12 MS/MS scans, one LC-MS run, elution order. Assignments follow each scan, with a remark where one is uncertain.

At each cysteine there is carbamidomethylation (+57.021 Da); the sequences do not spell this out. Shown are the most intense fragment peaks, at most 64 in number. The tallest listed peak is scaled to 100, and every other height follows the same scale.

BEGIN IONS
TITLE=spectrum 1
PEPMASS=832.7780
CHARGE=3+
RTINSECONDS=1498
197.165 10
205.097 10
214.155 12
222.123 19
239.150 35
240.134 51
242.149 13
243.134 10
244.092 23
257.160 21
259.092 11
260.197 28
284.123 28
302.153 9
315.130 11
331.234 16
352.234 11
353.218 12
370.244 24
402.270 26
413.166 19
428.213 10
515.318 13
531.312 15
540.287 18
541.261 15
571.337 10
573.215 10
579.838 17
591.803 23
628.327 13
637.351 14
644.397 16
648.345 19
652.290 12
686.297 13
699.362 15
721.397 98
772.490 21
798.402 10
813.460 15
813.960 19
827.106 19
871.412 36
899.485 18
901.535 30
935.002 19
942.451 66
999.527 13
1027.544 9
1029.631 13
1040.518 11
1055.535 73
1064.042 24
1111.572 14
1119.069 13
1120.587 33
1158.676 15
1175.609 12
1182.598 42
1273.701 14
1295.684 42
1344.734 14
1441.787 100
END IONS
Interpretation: no confident match
Measured neutral mass: 2495.312 Da

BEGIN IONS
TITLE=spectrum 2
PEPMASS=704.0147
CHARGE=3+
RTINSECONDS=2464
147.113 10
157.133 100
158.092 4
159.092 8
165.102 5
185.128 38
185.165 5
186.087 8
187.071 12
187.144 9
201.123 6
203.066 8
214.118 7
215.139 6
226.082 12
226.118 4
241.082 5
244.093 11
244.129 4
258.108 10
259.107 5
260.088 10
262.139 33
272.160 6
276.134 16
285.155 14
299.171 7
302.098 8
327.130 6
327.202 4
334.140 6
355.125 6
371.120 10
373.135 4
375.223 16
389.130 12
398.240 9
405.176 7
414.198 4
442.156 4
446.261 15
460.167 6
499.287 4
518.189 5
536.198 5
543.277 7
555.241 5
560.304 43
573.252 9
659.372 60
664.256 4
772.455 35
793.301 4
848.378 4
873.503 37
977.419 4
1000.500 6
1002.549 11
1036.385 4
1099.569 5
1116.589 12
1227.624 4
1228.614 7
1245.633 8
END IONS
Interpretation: no confident match
Measured neutral mass: 2109.022 Da

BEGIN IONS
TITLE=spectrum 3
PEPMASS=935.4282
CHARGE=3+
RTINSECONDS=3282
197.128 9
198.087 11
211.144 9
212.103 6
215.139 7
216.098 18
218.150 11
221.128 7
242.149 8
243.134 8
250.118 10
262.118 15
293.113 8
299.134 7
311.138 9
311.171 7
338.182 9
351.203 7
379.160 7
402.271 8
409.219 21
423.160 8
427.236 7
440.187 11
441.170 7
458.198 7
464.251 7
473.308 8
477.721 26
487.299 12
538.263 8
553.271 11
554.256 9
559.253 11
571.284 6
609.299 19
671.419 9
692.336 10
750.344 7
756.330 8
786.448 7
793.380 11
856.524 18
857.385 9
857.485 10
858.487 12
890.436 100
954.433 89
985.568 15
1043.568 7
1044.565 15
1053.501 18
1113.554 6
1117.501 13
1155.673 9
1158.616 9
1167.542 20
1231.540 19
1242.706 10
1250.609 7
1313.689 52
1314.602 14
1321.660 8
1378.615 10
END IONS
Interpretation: none found
Measured neutral mass: 2803.263 Da
Seems to contain ions of: GVCDDYNWADAIAQLR [z=2] - y4 487.30, y6 671.42, y7 786.45, y8 857.49, y9 1043.57

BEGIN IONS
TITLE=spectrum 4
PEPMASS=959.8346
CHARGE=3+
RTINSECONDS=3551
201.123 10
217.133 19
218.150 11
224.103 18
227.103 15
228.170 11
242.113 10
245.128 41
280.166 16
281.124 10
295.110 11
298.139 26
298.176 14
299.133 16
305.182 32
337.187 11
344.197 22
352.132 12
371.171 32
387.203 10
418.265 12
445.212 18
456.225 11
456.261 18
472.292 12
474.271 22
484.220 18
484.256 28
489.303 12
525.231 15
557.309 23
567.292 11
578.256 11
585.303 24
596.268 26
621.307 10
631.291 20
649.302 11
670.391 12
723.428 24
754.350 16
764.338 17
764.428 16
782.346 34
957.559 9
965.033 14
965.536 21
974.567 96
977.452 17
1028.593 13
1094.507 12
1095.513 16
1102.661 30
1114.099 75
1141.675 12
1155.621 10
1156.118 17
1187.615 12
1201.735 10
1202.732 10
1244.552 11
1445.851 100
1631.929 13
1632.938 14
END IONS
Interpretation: unidentified
Measured neutral mass: 2876.482 Da
Seems to contain ions of: FGPSIM[Oxidation]PGGSPEAWPFVKPIFQAISAK [z=3] - y2 218.15, y3 305.18, y4 418.27, y5 489.30, b6 649.30, y7 764.43, y9 974.57, y10 1102.66, y11 1201.74, y13 1445.85, y14 1631.93

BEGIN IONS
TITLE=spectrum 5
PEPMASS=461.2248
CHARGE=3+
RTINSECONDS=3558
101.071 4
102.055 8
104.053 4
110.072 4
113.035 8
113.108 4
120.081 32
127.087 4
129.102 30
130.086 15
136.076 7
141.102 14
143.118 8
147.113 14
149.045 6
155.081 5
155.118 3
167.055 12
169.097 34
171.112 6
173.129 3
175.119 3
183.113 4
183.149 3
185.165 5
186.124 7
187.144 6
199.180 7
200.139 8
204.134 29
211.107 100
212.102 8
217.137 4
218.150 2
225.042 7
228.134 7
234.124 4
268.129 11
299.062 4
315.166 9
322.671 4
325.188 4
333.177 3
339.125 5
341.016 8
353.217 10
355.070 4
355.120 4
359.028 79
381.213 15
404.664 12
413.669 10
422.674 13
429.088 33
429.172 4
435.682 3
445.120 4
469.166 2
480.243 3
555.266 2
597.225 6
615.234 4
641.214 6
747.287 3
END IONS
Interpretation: no confident match
Measured neutral mass: 1380.653 Da

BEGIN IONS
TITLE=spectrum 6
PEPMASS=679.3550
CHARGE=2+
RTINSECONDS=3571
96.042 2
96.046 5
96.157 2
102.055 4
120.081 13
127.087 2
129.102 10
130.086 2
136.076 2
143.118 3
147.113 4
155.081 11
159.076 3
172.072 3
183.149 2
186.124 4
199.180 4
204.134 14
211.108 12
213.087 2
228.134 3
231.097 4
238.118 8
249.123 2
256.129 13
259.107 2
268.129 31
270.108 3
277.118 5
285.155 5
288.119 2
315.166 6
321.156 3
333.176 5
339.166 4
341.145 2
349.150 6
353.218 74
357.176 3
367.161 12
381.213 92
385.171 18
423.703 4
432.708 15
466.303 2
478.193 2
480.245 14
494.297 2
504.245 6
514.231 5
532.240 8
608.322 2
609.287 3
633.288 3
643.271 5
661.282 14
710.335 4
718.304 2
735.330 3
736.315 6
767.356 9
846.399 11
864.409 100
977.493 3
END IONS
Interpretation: no reliable match
Measured neutral mass: 1356.695 Da

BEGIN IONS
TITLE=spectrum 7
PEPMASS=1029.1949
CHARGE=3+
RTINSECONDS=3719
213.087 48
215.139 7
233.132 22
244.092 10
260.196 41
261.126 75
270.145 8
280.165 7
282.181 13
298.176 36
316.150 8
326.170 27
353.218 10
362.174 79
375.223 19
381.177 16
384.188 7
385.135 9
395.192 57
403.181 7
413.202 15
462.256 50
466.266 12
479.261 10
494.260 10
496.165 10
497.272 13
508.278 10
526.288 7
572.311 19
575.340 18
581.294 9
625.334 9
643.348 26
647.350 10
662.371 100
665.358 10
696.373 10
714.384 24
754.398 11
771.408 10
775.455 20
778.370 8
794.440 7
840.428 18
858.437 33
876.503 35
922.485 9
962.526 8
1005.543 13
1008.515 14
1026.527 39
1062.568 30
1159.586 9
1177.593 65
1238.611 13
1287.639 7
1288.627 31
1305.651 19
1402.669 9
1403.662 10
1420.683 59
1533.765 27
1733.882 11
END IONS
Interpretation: unknown
Measured neutral mass: 3084.563 Da

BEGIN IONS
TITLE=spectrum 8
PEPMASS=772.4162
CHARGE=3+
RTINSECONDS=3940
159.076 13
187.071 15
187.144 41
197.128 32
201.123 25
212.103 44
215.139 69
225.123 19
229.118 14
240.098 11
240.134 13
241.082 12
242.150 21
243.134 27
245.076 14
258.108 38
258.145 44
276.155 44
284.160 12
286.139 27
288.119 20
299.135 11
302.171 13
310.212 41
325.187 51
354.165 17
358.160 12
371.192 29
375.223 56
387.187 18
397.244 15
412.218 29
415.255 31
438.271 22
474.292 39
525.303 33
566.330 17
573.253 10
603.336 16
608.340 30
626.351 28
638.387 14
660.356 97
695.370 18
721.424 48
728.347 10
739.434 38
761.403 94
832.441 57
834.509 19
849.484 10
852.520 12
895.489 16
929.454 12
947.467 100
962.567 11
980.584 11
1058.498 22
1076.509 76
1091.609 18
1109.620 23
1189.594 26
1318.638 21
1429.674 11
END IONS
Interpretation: unidentified
Measured neutral mass: 2314.227 Da

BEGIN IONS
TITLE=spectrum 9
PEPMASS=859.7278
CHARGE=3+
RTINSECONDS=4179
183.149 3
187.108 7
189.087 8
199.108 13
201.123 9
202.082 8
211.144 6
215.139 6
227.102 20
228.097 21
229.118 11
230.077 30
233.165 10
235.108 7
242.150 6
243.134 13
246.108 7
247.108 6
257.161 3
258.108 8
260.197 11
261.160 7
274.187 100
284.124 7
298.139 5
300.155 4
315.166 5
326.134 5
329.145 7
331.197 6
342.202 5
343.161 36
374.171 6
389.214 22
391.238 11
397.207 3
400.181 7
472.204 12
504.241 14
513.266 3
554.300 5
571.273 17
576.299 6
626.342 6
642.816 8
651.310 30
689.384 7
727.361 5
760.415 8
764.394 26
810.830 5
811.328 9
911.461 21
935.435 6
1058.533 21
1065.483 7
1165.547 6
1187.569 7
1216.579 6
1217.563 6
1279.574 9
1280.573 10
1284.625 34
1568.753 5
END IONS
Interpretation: unassigned
Measured neutral mass: 2576.162 Da
Seems to contain ions of: NDIEVVGINDLIDVEYM[Oxidation]AYMLK [z=3] - b2 230.08, y2 260.20, b3 343.16, y3 391.24, b4 472.20, y4 554.30, b5 571.27, b7 727.36, y7 935.44

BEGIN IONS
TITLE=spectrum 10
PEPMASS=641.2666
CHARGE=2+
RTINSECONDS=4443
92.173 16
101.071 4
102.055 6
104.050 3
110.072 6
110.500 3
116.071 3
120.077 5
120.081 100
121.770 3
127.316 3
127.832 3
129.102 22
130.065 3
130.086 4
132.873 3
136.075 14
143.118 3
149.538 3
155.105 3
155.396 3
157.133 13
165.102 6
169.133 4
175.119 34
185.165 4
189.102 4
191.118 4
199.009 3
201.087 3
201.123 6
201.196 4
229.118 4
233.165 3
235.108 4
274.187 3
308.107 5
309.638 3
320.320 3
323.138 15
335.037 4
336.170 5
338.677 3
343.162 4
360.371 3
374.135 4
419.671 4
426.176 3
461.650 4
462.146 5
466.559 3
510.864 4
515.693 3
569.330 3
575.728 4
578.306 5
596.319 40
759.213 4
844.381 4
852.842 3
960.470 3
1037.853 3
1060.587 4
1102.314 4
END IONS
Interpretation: no peptide assigned
Measured neutral mass: 1280.519 Da

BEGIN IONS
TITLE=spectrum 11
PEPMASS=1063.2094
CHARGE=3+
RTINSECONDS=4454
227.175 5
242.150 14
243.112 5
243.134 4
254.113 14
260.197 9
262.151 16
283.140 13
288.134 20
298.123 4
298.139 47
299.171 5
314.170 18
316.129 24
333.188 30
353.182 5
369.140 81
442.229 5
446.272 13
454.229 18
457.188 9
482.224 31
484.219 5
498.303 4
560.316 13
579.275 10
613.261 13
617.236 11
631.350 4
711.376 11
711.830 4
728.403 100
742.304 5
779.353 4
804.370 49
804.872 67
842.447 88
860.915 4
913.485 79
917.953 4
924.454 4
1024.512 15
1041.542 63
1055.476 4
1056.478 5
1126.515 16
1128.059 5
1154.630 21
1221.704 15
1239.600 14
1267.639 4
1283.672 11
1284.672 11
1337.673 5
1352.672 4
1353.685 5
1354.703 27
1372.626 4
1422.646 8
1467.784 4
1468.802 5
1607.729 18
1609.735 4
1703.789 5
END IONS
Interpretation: no peptide assigned
Measured neutral mass: 3186.606 Da

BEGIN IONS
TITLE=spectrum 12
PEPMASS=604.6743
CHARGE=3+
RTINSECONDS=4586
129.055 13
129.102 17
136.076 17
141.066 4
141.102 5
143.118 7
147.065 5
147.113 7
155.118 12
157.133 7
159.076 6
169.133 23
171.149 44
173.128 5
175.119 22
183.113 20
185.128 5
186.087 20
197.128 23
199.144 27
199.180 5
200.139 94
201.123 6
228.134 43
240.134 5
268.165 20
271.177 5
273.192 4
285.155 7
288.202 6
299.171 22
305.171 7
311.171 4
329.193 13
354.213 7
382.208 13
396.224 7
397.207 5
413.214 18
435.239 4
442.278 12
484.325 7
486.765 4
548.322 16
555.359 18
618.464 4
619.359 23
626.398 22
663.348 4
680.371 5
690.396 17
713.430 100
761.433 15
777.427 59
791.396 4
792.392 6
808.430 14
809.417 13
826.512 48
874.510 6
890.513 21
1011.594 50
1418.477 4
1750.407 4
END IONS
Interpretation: none found
Measured neutral mass: 1811.001 Da
Seems to contain ions of: NIANPVAQILSAALM[Oxidation]LR [z=3] - y1 175.12, b2 228.13, y2 288.20, b3 299.17, b4 413.21, y3 435.24, y4 548.32, y5 619.36, b7 680.37, y6 690.40, y7 777.43, b8 808.43, y8 890.51

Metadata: The biological source of the sample is Aliivibrio salmonicida LFI1238. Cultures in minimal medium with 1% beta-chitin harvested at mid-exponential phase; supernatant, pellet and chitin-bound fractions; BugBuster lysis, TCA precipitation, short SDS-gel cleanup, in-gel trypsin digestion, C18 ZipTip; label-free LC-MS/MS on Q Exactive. Recorded for this sample: strain: LFI1238; medium: minimal medium with 1% beta-chitin as sole carbon source; time: mid-exponential phase. Proteins were subjected to digestion with trypsin. Measured on Q Exactive (HCD).